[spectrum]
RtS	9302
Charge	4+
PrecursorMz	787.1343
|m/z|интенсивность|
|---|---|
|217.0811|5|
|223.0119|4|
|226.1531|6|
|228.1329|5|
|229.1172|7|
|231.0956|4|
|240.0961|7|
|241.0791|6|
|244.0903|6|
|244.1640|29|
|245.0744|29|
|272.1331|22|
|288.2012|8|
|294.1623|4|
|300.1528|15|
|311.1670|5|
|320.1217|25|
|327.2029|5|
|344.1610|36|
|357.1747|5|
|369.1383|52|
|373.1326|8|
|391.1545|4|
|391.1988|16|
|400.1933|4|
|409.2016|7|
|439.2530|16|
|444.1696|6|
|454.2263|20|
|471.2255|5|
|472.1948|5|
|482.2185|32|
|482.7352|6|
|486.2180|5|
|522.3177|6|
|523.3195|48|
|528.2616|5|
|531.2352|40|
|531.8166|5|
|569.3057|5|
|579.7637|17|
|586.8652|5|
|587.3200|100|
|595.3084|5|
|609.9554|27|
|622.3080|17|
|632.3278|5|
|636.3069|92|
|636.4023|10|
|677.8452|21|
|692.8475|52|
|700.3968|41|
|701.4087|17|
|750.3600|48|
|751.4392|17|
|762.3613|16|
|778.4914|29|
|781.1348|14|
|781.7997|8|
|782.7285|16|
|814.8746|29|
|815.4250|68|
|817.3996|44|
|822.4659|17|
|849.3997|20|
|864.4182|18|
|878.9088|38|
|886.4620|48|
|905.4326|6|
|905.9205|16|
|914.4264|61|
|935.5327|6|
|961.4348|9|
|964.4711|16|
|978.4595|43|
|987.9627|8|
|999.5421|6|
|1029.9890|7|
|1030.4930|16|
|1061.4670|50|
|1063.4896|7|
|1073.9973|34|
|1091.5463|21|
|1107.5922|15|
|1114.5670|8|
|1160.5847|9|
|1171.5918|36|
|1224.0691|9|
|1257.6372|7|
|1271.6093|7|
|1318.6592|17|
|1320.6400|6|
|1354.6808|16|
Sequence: RN(deam)GAAGPHSPDPLLDEQAFGDLADLPVM(ox)PK (0.95)
Molecular formula: C137H213N37O46S | Monoisotopic mass: 3144.5186 Da | Error: -3.3 ppm | Cleavages seen: 22 of 29 | Protein's organism: Macaca mulatta | Observed mass: 3144.508 Da | Order not shown by the fragments: R1-N2, G3-A4, G6-H8, P10-D11, P26-V27, P29-K30
Ion assignments:
| m/z | ion |
|---|---|
| 217.0811 | DE-CO internal |
| 226.1531 | y2-H2O |
| 229.1172 | LD internal |
| 244.0903 | N(deam)GA internal |
| 244.1640 | y2 |
| 245.0744 | DE internal |
| 272.1331 | b2 |
| 294.1623 | y5++ |
| 300.1528 | DLA internal |
| 320.1217 | FGD internal |
| 327.2029 | y3-CH4SO |
| 344.1610 | PVM(ox) internal |
| 357.1747 | GDLA internal |
| 373.1326 | DEQ internal |
| 391.1988 | y3 |
| 400.1933 | b4 |
| 439.2530 | DPLL internal |
| 444.1696 | DEQA internal |
| 471.2255 | b5 |
| 486.2180 | LDEQ internal |
| 523.3195 | y5-CH4SO |
| 531.2352 | b11++ |
| 579.7637 | b12++ |
| 587.3200 | y5 |
| 609.9554 | b18+++ |
| 636.3069 | b13++ |
| 636.4023 | y6-CH4SO |
| 692.8475 | b14++ |
| 700.3968 | y6 |
| 750.3600 | b15++ |
| 762.3613 | b8 |
| 814.8746 | b16++ |
| 815.4250 | y7 |
| 822.4659 | y8-CH4SO |
| 849.3997 | b9 |
| 878.9088 | b17++ |
| 886.4620 | y8 |
| 905.4326 | b18-H2O++ |
| 905.9205 | b18-NH3++ |
| 914.4264 | b18++ |
| 987.9627 | b19++ |
| 999.5421 | y9 |
| 1061.4670 | b11 |
| 1073.9973 | b21++ |
| 1091.5463 | y20-H2O++ |
| 1107.5922 | y11-CH4SO |
| 1114.5670 | y10 |
| 1171.5918 | y11 |
| 1271.6093 | b13 |
| 1318.6592 | y12 |

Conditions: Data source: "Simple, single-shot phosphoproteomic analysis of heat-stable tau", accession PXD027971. Species in the dataset: Macaca mulatta and Rattus norvegicus. Digestion was done with trypsin. The instrument was Q Exactive.